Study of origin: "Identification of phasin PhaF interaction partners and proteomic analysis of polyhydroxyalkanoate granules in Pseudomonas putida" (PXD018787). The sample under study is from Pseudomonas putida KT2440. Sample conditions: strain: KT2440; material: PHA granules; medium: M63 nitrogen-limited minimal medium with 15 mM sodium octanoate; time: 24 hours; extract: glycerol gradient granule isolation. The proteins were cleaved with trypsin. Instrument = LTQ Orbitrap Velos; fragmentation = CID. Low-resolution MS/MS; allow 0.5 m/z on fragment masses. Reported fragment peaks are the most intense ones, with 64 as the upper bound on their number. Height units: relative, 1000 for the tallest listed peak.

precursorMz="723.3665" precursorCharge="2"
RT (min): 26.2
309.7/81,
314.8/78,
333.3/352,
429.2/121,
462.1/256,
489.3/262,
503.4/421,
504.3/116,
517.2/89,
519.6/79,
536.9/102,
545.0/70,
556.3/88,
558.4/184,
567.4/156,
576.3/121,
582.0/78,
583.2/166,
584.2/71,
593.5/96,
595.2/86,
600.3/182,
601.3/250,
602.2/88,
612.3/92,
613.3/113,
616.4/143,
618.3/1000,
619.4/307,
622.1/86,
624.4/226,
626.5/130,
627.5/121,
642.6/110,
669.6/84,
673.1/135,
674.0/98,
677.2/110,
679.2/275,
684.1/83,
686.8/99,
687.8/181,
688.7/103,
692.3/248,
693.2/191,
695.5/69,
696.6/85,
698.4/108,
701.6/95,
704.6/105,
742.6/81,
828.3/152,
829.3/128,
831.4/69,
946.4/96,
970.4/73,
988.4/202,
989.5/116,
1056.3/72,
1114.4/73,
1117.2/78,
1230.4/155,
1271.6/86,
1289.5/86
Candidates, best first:
1. VVLEGNTDERGTR	almost certain, 99%
Error: -5.9 ppm
Bond coverage: 7 of 12
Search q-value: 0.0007
Protein's organism: Pseudomonas putida
Order not fixed by the main ion series: L3-E4, G5-N6, T7-D8, G11-T12
Peaks accounted for:
309.7/81 = n/a,
314.8/78 = n/a,
333.3/352 = y3,
429.2/121 = n/a,
462.1/256 = n/a,
489.3/262 = y4,
503.4/421 = y9^2+,
504.3/116 = n/a,
517.2/89 = n/a,
519.6/79 = n/a,
536.9/102 = n/a,
545.0/70 = n/a,
556.3/88 = n/a,
558.4/184 = n/a,
567.4/156 = n/a,
576.3/121 = n/a,
582.0/78 = n/a,
583.2/166 = n/a,
584.2/71 = n/a,
593.5/96 = n/a,
595.2/86 = n/a,
600.3/182 = y5-18,
601.3/250 = y5-17,
602.2/88 = y5-17 13C,
612.3/92 = b6,
613.3/113 = n/a,
616.4/143 = n/a,
618.3/1000 = y5,
619.4/307 = y5 13C,
622.1/86 = n/a,
624.4/226 = y11^2+,
626.5/130 = n/a,
627.5/121 = n/a,
642.6/110 = n/a,
669.6/84 = n/a,
673.1/135 = n/a,
674.0/98 = n/a,
677.2/110 = n/a,
679.2/275 = n/a,
684.1/83 = n/a,
686.8/99 = n/a,
687.8/181 = n/a,
688.7/103 = n/a,
692.3/248 = n/a,
693.2/191 = n/a,
695.5/69 = b7-18,
696.6/85 = n/a,
698.4/108 = n/a,
701.6/95 = n/a,
704.6/105 = n/a,
742.6/81 = n/a,
828.3/152 = b8,
829.3/128 = n/a,
831.4/69 = n/a,
946.4/96 = n/a,
970.4/73 = n/a,
988.4/202 = y9-17,
989.5/116 = y9-17 13C,
1056.3/72 = n/a,
1114.4/73 = n/a,
1117.2/78 = n/a,
1230.4/155 = n/a,
1271.6/86 = b12,
1289.5/86 = n/a